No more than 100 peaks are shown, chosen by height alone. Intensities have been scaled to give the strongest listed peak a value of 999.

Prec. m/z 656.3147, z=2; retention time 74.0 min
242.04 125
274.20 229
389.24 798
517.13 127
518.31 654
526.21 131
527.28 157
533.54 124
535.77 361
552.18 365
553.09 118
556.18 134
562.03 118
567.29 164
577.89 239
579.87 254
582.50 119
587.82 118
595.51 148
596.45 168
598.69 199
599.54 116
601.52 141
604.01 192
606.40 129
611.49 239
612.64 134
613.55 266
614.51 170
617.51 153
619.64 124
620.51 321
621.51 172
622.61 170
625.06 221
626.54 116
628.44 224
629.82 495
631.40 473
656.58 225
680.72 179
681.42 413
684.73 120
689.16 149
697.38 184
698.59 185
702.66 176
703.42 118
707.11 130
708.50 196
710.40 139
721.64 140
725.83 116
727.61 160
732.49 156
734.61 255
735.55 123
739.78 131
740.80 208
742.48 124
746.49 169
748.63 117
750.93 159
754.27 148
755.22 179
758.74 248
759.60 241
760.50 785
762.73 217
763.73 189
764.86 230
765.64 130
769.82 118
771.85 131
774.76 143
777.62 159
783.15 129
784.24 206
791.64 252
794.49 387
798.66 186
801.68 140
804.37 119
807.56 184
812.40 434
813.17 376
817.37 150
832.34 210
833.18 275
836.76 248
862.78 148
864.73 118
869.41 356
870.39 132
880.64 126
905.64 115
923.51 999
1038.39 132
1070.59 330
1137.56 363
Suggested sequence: (+27.99)-NVFYELEDVR, probability 85%
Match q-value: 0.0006
Peaks accounted for:
  274.20 y2
  389.24 y3 or b3
  518.31 y4
  535.77 y8 2+
  552.18 b4
  553.09 b4 iso1
  631.40 y5
  681.42 b5
  760.50 y6
  794.49 b6
  923.51 y7
  1070.59 y8
  1137.56 b9

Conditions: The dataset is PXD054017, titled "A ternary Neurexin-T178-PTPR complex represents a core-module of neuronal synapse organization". Species in the dataset: Mus musculus and Rattus norvegicus. The sample: material: brain membrane fraction; treatment: affinity purification with anti-RTN4R; method: Orbitrap Elite, CID top10. Protein cleavage by trypsin. Fragment m/z values are accurate only to about 0.5.